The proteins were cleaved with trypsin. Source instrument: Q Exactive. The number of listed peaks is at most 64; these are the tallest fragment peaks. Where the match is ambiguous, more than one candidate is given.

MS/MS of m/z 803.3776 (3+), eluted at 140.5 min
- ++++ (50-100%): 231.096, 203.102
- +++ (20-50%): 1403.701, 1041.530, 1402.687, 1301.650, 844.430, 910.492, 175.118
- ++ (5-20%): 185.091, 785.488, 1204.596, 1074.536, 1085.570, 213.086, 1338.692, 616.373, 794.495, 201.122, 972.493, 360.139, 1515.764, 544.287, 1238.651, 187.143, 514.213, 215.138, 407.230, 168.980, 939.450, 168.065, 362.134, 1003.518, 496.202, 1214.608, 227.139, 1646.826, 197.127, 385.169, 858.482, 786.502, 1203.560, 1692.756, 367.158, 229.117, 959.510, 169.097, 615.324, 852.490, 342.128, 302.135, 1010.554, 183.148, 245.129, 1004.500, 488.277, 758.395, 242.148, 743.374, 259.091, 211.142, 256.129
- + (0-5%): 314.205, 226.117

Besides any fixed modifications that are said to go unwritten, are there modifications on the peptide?
Yes. The peptide carries the following: oxidation on M19.

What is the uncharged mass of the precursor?
2407.111 Da, found by subtracting 1.00728 from the m/z and multiplying the difference by 3.

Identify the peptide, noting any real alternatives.
TEETATEMLTSELQTQAHM(ox)IK
Confidence: 0.90

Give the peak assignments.
int LT-CO (187.14), int LT-H2O (197.13), a2 (203.10), b2-H2O (213.09), int LT (215.14), b2 (231.10), int LQ (242.15), int ML (245.13), int EE (259.09), int ETA (302.14), b3-H2O (342.13), b3 (360.14), int TEM (362.13), y3 (407.23), b5-H2O (514.21), y4 (544.29), y5 (615.32), y6 (743.37), y13²⁺ (758.40), y7 (844.43), y8 (972.49), y9 (1085.57), y10 (1214.61), y11 (1301.65), y12-CH4SO (1338.69), y12 (1402.69), y12 M+1 (1403.70), y13 (1515.76), y14 (1646.83)